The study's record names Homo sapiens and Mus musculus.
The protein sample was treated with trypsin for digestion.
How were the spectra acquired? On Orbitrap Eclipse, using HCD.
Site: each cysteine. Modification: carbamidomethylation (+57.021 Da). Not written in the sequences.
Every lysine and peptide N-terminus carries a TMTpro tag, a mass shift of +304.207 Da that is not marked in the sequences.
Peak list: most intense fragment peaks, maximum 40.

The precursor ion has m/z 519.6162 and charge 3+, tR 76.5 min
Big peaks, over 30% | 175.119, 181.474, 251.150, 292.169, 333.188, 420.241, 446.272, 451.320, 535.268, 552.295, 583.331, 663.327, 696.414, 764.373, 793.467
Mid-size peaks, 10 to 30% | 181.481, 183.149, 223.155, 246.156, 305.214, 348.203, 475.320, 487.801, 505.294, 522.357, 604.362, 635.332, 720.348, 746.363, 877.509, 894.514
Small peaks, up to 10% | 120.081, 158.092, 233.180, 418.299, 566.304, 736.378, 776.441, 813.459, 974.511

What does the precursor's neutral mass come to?
Mass (neutral) 1555.827 Da, computed as (m/z − 1.00728) × 3.

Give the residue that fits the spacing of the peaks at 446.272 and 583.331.
The distance between the peaks is 137.059, which fits the residue mass of histidine (H), 137.059.

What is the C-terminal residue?
R, arginine.

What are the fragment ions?
175.119,y1+
246.156,y2+
333.188,y3+
446.272,y4+
583.331,y5+
292.169,y5++
696.414,y6+
793.467,y7+
894.514,y8+
420.241,b1+
535.268,b2+
663.327,b3+
764.373,b4+
974.511,b6+
158.092,y1-NH3+
566.304,y5-NH3+
776.441,y7-NH3+
746.363,b4-H2O+
635.332,a3+
736.378,a4+
223.155,internal LH-CO
251.150,internal LH
348.203,internal PLH
305.214,tag ion

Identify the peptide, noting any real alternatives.
- DDQTPLHISAR [confident, 99%]

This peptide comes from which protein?
Ankyrin-3 (ANK3, Q12955, Homo sapiens), residues 498 to 508 (other genes whose proteins hold it: 1).

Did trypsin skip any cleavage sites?
Missed sites: 0.

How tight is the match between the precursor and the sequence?
The theoretical m/z is 519.6166, which gives an error of -0.7 ppm.